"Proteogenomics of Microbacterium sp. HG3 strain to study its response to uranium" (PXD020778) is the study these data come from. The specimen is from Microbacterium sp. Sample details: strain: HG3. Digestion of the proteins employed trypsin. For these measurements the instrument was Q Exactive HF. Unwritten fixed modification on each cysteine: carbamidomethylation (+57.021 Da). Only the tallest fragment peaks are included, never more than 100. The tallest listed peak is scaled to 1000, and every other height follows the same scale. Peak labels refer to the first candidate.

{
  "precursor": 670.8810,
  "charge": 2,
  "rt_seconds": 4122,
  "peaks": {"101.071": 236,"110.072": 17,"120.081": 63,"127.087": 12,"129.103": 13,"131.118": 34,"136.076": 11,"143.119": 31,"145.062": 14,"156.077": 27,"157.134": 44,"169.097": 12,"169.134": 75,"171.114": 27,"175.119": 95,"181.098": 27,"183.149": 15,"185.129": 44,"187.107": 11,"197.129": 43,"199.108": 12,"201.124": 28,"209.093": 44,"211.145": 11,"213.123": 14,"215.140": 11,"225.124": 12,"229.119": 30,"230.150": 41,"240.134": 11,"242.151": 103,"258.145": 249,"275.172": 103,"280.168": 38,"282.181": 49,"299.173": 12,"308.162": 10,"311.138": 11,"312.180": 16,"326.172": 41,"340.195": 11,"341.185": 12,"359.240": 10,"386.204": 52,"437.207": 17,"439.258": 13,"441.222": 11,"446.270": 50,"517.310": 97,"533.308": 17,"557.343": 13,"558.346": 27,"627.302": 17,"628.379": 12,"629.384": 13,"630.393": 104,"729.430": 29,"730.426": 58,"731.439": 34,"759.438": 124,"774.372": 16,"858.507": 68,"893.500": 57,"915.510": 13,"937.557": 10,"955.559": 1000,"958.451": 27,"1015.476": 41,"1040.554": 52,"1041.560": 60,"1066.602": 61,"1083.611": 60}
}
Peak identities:
955.559,y(9)
258.145,b(3)
101.071,Q immonium
759.438,y(7)
630.393,y(6)
242.151,int(IQ)
517.310,y(5)
175.119,y(1)
169.134,int(PV-28)
858.507,y(8)
1083.611,y(10)
386.204,b(4)
446.270,y(4)
157.134,int(IA-28)
185.129,int(IA)
197.129,int(PV)
326.172,int(PVE)
230.150,a(3)
143.119,int(GI-28)
229.119,int(VE)
201.124,int(VE-28)
171.114,int(GI)
533.308,y(10)-18^2
145.062,b(2)
439.258,int(PVEI)
299.173,int(GIQ)
240.134,b(3)-18
359.240,y(3)
308.162,int(PVE-18)
937.557,y(9)-18
Candidate: SGIQPVEIASALR 99%
Chemical formula: C58H101N17O19
Precursor mass error: +1.1 ppm
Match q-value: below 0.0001
Neutral mass: 1339.747 Da